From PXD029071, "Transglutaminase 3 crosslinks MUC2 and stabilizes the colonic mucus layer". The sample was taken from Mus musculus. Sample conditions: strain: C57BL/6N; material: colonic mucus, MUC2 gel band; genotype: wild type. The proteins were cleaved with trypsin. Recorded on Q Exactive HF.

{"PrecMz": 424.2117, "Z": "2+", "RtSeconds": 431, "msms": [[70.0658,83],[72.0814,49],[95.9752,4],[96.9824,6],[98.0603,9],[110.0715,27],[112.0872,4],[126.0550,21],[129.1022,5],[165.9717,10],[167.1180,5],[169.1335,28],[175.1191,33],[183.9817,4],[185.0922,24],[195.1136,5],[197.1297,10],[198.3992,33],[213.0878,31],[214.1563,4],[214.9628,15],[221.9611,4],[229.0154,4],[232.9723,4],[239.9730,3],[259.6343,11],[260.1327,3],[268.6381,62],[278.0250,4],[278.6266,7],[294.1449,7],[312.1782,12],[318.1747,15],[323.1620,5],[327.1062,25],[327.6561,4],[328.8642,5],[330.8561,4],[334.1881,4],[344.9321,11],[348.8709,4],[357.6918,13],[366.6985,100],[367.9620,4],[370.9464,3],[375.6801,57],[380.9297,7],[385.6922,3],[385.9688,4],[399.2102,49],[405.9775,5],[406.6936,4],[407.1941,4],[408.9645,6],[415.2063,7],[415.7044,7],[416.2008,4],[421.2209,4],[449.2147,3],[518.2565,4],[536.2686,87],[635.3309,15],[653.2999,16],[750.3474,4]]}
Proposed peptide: DPVHSHR
Reliability: secure
Chemical formula: C35H54N14O11; Bonds covered: 6 of 6; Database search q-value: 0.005; Neutral mass: 846.409 Da; Cleavage: one end was not made by the enzyme
Assigned peaks:
| m/z | ion |
|---|---|
| 175.1191 | y1 |
| 312.1782 | y2 |
| 399.2102 | y3 |
| 536.2686 | y4 |
| 268.6381 | y4++ |
| 318.1747 | y5++ |
| 366.6985 | y6++ |
| 213.0878 | b2 |
| 449.2147 | b4 |
| 518.2565 | y4-H2O |
| 259.6343 | y4-H2O++ |
| 357.6918 | y6-H2O++ |
| 294.1449 | b3-H2O |
| 185.0922 | a2 |
| 421.2209 | a4 |
| 415.2063 | prec-H2O++ |
| 169.1335 | PV-CO internal |
| 197.1297 | PV internal |
| 334.1881 | PVH internal |
| 70.0658 | immonium P |
| 72.0814 | immonium V |
| 110.0715 | immonium H |
| 112.0872 | immonium R-NH3 |
| 415.7044 | prec-H2O++ isotope |